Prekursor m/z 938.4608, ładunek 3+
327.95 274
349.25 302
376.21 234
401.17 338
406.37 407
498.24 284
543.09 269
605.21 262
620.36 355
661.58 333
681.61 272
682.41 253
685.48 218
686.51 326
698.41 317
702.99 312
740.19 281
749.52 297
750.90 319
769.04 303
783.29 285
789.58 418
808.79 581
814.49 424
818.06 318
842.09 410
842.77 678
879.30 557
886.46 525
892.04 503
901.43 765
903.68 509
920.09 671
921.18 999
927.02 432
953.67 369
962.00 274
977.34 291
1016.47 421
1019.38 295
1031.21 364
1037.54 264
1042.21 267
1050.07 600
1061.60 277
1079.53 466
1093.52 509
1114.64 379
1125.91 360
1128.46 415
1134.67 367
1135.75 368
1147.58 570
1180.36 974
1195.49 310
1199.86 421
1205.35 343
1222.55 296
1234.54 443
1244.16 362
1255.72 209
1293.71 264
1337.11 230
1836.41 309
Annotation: y3 (349.25), y6 (749.52), y9 (1079.53), y10 (1180.36), y11 (1293.71), y13²⁺ (769.04), y14²⁺ (842.77), y18²⁺ (1050.07), y19²⁺ (1093.52), b3 (327.95), b8 (814.49), b10 (1016.47), b20²⁺ (1125.91), y9-H2O (1061.60)
Possible identities:
1) DVLAQTSVTTNFNEITNTDE(cam)TITTK (prob. 55%)
2) DVLAQTSVTTNFNEITNTD(cam)ETITTK (prob. 10%)
Too few site-determining ions to place the modification firmly.
Observed mass: 2812.361 Da

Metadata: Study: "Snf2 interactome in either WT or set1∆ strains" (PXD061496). Species of origin: Saccharomyces cerevisiae. Conditions of this sample: material: Snf2-GFP affinity purification; extract: GFP nanobody pull-down, in-gel trypsin digest. The digesting enzyme was trypsin. For these measurements the instrument was Orbitrap Fusion. Low-resolution MS/MS; allow 0.5 m/z on fragment masses.